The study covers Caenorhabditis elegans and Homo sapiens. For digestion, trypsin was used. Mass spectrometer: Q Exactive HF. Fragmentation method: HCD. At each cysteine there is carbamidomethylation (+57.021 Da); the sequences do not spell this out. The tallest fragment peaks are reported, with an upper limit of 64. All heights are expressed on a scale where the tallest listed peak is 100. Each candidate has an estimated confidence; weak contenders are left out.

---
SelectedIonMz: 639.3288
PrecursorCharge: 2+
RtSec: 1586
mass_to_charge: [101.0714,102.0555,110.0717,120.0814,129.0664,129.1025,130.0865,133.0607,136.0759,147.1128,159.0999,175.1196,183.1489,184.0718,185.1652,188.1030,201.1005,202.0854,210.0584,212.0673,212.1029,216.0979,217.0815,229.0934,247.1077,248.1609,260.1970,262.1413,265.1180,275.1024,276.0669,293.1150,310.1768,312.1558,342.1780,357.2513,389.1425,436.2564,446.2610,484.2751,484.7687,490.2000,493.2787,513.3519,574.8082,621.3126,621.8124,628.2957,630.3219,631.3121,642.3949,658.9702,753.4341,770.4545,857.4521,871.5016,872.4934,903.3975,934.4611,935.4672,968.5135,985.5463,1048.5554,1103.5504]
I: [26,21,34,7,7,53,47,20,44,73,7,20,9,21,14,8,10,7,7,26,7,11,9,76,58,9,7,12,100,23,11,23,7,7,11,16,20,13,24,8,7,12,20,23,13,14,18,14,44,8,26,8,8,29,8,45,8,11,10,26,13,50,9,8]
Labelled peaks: y1+ (147.1128) | y2+ (260.1970) | y3+ (357.2513) | y4+ (513.3519) | y5+ (642.3949) | y6+ (770.4545) | y7+ (871.5016) | y7++ (436.2564) | y8+ (985.5463) | y8++ (493.2787) | y9++ (574.8082) | b2+ (293.1150) | y1-H2O+ (129.1025) | y1-NH3+ (130.0865) | y6-NH3+ (753.4341) | y8-NH3+ (968.5135) | y8-H2O++ (484.2751) | b2-H2O+ (275.1024) | b3-H2O+ (389.1425) | b4-H2O+ (490.2000) | b7-H2O+ (903.3975) | a1+ (102.0555) | a2+ (265.1180) | precursor-H2O++ (630.3219) | int. NT-CO (188.1030) | int. NT (216.0979) | Imm-Q (101.0714) | Imm-Y (136.0759)
First choice: EYNTQERPIK
Conf.: almost certain
PTMs: none
Elemental formula: C55H88N16O19
Calculated mass: 1276.6412 Da
Bond coverage: 9 of 9
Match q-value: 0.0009
Source protein: RING-type domain-containing protein (C38D9.2, Q9XVC4)
Taxon: Caenorhabditis elegans
Residues the ladder does not order: none